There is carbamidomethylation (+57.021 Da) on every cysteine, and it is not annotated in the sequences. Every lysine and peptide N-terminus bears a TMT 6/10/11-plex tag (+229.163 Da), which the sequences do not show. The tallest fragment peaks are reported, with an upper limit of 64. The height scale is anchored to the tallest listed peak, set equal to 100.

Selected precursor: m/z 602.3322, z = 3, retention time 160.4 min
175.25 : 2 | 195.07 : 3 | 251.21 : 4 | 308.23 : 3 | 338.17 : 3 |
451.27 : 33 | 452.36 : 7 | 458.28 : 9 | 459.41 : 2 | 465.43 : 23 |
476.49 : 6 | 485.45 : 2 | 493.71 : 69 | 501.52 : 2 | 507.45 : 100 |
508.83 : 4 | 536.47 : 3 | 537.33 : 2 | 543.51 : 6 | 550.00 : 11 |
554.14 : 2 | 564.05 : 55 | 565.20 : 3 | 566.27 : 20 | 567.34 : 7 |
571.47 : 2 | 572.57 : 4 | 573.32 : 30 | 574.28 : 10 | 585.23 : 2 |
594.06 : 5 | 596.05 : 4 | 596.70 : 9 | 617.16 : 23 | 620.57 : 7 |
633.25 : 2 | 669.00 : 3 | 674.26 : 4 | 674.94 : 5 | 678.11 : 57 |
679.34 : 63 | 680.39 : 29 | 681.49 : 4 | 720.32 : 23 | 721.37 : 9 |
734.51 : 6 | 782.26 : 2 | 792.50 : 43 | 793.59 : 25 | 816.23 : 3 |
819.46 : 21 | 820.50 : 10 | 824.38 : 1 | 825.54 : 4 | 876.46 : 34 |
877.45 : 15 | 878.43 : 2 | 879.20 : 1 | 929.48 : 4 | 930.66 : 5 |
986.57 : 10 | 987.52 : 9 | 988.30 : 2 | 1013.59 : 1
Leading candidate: IDDFVGHLLDLYR 0.99
PTMs: only the fixed ones | Chemical formula: C81[13C]4H130N19[15N]O23 | Theoretical neutral mass: 1803.9722 Da | Precursor error: +1.4 ppm | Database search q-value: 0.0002 | Protein match: Glutathione synthetase (PAPYR_1875, A0ABQ8URH2) | Organism: Paratrimastix pyriformis | Observed mass: 1803.975 Da | Residues whose order the peaks leave open: I1-D2
Annotation:
507.45 b7++
493.71 y8++
679.34 y5
678.11 b10++
564.05 b8++
792.50 y6
876.46 b6
451.27 y3
573.32 b3
680.39 y5 13C
793.59 y6 13C
617.16 y10++
465.43 y7++
720.32 b4
819.46 b5
566.27 y4
877.45 b6 13C
986.57 y8
820.50 b5 13C
574.28 b3 13C
721.37 b4 13C
596.70 p-H2O+++
458.28 b2
452.36 y3 13C
620.57 b9++
567.34 y4 13C
734.51 b11++
543.51 y9++
929.48 y7
674.26 y11++
669.00 b10-H2O++
816.23 b12++
338.17 y2
459.41 b2 13C
1013.59 b7

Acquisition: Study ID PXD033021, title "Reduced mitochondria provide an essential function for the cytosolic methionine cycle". The sample under study is from Paratrimastix pyriformis. Sample details: material: cells; tmt channels: differential centrifugation subcellular fractions (LOPIT). Protease: trypsin. Acquired on Orbitrap Fusion with CID. Fragments were measured at unit resolution, so match them within 0.5 m/z.